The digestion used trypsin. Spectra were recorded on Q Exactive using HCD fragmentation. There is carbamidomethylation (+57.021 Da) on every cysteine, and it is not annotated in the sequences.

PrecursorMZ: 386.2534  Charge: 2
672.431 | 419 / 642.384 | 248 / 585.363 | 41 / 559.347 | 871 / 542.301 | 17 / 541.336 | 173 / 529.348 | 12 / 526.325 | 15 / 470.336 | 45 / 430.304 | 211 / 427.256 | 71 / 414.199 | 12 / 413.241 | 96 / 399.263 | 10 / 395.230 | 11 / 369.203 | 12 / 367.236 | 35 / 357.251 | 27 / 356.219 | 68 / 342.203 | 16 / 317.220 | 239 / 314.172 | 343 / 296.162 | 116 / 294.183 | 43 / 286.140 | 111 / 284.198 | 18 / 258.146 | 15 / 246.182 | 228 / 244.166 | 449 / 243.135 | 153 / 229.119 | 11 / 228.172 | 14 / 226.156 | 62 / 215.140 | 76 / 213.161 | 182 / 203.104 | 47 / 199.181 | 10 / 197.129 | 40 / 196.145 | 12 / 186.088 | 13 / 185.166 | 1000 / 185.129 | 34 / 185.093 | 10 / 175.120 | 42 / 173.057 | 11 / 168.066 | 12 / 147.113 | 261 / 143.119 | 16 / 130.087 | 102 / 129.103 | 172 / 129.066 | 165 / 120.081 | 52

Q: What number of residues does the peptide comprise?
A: A total of 7 residues.

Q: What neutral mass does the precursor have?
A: The neutral mass is 770.492 Da, from (m/z − 1.00728) × 2.

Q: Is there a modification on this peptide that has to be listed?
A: None.

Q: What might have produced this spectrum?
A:
1. VIELAVK - firm, 98%

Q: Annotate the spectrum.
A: 129.103 y1-18; 130.087 y1-17; 147.113 y1; 185.129 internal-LA; 185.166 a2; 213.161 b2; 215.140 internal-IE-28; 228.172 y2-18; 243.135 internal-IE; 246.182 y2; 284.198 internal-LAV; 296.162 internal-ELA-18; 314.172 internal-ELA; 317.220 y3; 342.203 b3; 356.219 internal-IEL; 413.241 internal-ELAV; 427.256 internal-IELA; 430.304 y4; 526.325 b5; 541.336 y5-18; 559.347 y5; 672.431 y6

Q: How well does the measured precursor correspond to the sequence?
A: A theoretical m/z of 386.2524 puts the error at +2.7 ppm.

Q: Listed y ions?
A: y1, y2, y3, y4, y5 and y6.